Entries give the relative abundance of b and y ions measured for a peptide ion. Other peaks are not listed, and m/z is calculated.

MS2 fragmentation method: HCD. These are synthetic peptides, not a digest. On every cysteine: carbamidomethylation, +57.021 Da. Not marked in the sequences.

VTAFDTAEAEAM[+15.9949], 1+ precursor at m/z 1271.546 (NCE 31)
{166.053, 56} = y1
{201.123, 25} = b2
{237.090, 100} = y2
{272.160, 24} = b3
{366.133, 22} = y3
{419.229, 14} = b4
{437.170, 39} = y4
{534.256, 48} = b5
{566.213, 20} = y5
{706.341, 60} = b7
{835.383, 51} = b8
{906.420, 31} = b9
{1035.463, 25} = b10

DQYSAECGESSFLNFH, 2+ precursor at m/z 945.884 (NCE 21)
{156.077, 20} = y1
{244.093, 100} = b2
{303.145, 22} = y2
{407.156, 48} = b3
{417.188, 48} = y3
{494.188, 30} = b4
{530.272, 28} = y4
{565.225, 15} = b5
{677.341, 24} = y5
{694.268, 41} = b6
{742.809, 7} = y13^2+
{764.373, 31} = y6
{824.341, 87} = y14^2+
{851.405, 57} = y7
{854.299, 20} = b7
{911.320, 6} = b8
{980.447, 17} = y8
{1037.469, 63} = y9
{1040.363, 20} = b9
{1127.395, 6} = b10
{1197.499, 72} = y10
{1326.542, 39} = y11
{1397.579, 22} = y12
{1474.579, 6} = b13
{1484.611, 19} = y13

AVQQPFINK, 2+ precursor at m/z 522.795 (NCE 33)
{147.113, 8} = y1
{171.113, 25} = b2
{261.156, 38} = y2
{299.171, 17} = b3
{309.684, 15} = y5^2+
{374.240, 19} = y3
{427.230, 4} = b4
{437.743, 1} = y7^2+
{487.277, 1} = y8^2+
{521.308, 11} = y4
{618.361, 100} = y5
{746.420, 6} = y6
{874.478, 15} = y7

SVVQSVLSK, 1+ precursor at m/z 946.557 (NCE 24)
{347.229, 42} = y3
{446.297, 39} = y4
{501.267, 36} = b5
{533.329, 70} = y5
{600.335, 68} = b6
{661.388, 64} = y6
{713.419, 100} = b7
{760.456, 50} = y7
{800.451, 83} = b8

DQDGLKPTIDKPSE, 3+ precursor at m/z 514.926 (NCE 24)
{148.060, 4} = y1
{244.093, 26} = b2
{332.145, 5} = y3
{344.679, 2} = y6^2+
{359.120, 5} = b3
{428.214, 1} = b8^2+
{443.729, 10} = y8^2+
{460.240, 2} = y4
{507.777, 8} = y9^2+
{529.225, 3} = b5
{564.319, 2} = y10^2+
{575.267, 10} = y5
{592.830, 27} = y11^2+
{650.343, 100} = y12^2+
{657.320, 1} = b6
{688.351, 4} = y6
{698.359, 2} = b13^2+
{789.399, 2} = y7
{855.421, 1} = b8
{886.452, 9} = y8

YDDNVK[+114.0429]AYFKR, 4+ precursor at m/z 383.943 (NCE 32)
{175.119, 37} = y1
{225.645, 4} = y3^2+
{279.098, 18} = b2
{303.214, 21} = y2
{307.176, 14} = y4^2+
{342.535, 2} = y7^3+
{342.695, 28} = y5^2+
{394.124, 15} = b3
{450.282, 61} = y3
{463.764, 32} = y6^2+
{508.167, 7} = b4
{513.298, 18} = y7^2+
{570.320, 4} = y8^2+
{607.236, 4} = b5
{613.346, 65} = y4
{684.383, 100} = y5
{926.521, 10} = y6

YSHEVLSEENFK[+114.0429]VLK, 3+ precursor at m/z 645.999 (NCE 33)
{147.113, 59} = y1
{260.197, 40} = y2
{359.265, 33} = y3
{374.739, 8} = y5^2+
{388.162, 25} = b3
{408.698, 7} = b7^2+
{517.204, 67} = b4
{601.403, 62} = y4
{616.273, 100} = b5
{729.357, 60} = b6
{748.472, 55} = y5
{816.389, 30} = b7
{843.446, 5} = y13^2+
{862.515, 59} = y6
{945.431, 24} = b8
{991.557, 35} = y7
{1074.474, 20} = b9
{1120.600, 10} = y8
{1188.517, 14} = b10
{1207.632, 13} = y9
{1335.585, 12} = b11

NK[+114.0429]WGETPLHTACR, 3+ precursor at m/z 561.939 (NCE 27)
{175.119, 2} = y1
{322.650, 9} = y5^2+
{335.150, 1} = y2
{357.188, 31} = b2
{406.187, 5} = y3
{427.719, 17} = y7^2+
{478.243, 17} = y8^2+
{507.234, 19} = y4
{542.764, 5} = y9^2+
{543.267, 19} = b3
{571.275, 51} = y10^2+
{589.291, 2} = b9^2+
{600.289, 1} = b4
{644.293, 15} = y5
{664.314, 100} = y11^2+
{729.331, 3} = b5
{757.377, 4} = y6
{785.383, 4} = y12^2+
{830.379, 4} = b6
{854.430, 15} = y7
{955.478, 3} = y8
{1040.516, 2} = b8
{1141.542, 2} = y10

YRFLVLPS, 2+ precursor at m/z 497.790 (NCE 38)
{203.103, 100} = y2
{316.187, 2} = y3
{320.172, 7} = b2
{467.240, 6} = b3
{580.324, 24} = b4
{679.393, 47} = b5
{792.477, 18} = b6

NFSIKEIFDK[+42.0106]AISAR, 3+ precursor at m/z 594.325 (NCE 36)
{175.119, 30} = y1
{246.156, 14} = y2
{262.119, 24} = b2
{333.188, 65} = y3
{349.151, 7} = b3
{446.272, 90} = y4
{517.309, 100} = y5
{660.370, 18} = y11^2+
{687.415, 47} = y6
{719.372, 18} = b6
{760.428, 5} = y13^2+
{802.442, 42} = y7
{832.456, 8} = b7
{949.510, 53} = y8
{1062.594, 30} = y9
{1191.637, 35} = y10
{1319.732, 5} = y11

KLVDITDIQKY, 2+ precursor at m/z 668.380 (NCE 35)
{182.081, 87} = y1
{242.186, 25} = b2
{310.176, 100} = y2
{341.255, 29} = b3
{456.282, 25} = b4
{551.319, 12} = y4
{569.366, 21} = b5
{666.346, 8} = y5
{670.413, 12} = b6
{767.393, 17} = y6
{785.440, 63} = b7
{880.477, 12} = y7
{898.524, 29} = b8
{995.504, 17} = y8
{1026.583, 25} = b9
{1094.573, 29} = y9
{1207.657, 8} = y10

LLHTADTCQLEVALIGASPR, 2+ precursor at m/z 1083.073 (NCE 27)
{175.119, 7} = y1
{272.172, 7} = y2
{359.204, 13} = y3
{364.234, 30} = b3
{465.282, 12} = b4
{487.262, 37} = y5
{536.319, 12} = b5
{600.346, 15} = y6
{651.346, 17} = b6
{713.430, 6} = y7
{784.468, 23} = y8
{883.536, 9} = y9
{969.989, 100} = y18^2+
{1012.579, 11} = y10
{1026.531, 14} = y19^2+
{1040.483, 6} = b9
{1125.663, 9} = y11
{1153.567, 11} = b10
{1253.721, 7} = y12
{1282.610, 10} = b11
{1381.678, 15} = b12
{1413.752, 12} = y13
{1452.715, 10} = b13
{1514.800, 18} = y14
{1565.799, 9} = b14
{1629.827, 19} = y15
{1678.883, 19} = b15
{1700.864, 24} = y16
{1801.911, 22} = y17